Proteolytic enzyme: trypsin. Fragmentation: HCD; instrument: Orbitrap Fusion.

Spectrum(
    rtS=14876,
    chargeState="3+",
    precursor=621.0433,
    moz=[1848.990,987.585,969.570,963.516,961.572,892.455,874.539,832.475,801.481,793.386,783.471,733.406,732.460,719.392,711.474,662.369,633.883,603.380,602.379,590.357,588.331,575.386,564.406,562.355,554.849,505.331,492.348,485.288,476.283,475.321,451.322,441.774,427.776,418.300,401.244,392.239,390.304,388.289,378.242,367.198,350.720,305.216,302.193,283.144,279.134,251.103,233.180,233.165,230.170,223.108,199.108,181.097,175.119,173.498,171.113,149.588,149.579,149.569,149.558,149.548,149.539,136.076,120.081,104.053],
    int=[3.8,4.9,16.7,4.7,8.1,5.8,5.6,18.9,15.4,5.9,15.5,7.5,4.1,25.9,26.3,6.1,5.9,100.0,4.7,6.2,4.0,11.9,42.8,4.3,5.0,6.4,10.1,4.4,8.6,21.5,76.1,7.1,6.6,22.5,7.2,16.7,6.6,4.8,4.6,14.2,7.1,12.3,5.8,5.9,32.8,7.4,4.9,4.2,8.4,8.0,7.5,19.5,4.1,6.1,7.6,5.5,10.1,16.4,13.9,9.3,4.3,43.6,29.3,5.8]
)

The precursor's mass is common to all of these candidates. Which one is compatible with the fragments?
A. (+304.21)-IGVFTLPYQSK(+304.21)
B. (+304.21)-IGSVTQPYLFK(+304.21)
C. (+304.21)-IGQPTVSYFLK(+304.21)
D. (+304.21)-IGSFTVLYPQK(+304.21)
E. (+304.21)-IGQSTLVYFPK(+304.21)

Which one? C, (+304.21)-IGQPTVSYFLK(+304.21). Matches among the b and y ions: 3 for A, 7 for B, 10 for C, 4 for D and 4 for E.

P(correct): 99%
Ions assigned: 451.322 = y1+ +K(+304.21), 564.406 = y2+ +L, 711.474 = y3+ +F, 874.539 = y4+ +Y, 961.572 = y5+ +S, 418.300 = b1+ +(+304.21)-I, 475.321 = b2+ +G, 603.380 = b3+ +Q, 801.481 = b5+ +PT, 987.585 = b7+ +VS, 783.471 = b5-H2O+, 969.570 = b7-H2O+, 390.304 = a1+, 575.386 = a3+, 171.113 = int(PT-CO), 181.097 = int(PT-H2O), 199.108 = int(PT), 223.108 = int(SY-CO), 251.103 = int(SY), 120.081 = F immonium, 136.076 = Y immonium, 305.216 = intact tag